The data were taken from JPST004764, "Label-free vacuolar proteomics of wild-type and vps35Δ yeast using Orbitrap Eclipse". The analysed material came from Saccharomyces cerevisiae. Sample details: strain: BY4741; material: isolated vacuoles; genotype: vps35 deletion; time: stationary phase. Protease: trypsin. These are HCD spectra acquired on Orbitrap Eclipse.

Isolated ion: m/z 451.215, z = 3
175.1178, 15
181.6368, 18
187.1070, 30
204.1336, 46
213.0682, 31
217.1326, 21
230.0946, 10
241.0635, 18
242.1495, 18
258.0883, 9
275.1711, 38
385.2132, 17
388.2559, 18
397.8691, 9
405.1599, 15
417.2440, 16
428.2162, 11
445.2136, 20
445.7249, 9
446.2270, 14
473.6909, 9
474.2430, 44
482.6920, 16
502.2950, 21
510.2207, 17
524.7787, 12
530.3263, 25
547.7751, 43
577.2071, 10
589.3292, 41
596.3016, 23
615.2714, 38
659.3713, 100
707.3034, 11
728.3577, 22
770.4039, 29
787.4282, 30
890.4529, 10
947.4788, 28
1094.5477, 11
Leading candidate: C[+57.0215]PFGDK[+58.0055]SNLAGK (moderate, 75%)
Peak assignments: y(2)-NH3+ = 187.11, y(2)+ = 204.13, a(2)+ = 230.09, internal LAG = 242.15, b(2)+ = 258.09, y(3)+ = 275.17, y(4)+ = 388.26, y(11)+++ = 397.87, b(3)+ = 405.16, parent-H2O+++ = 445.21, y(8)++ = 445.72, b(8)-H2O++ = 473.69, y(9)++ = 474.24, b(8)++ = 482.69, y(5)+ = 502.30, y(10)++ = 547.78, b(5)+ = 577.21, y(6)+ = 589.33, y(11)++ = 596.30, y(8)+ = 890.45, y(9)+ = 947.48, y(10)+ = 1094.55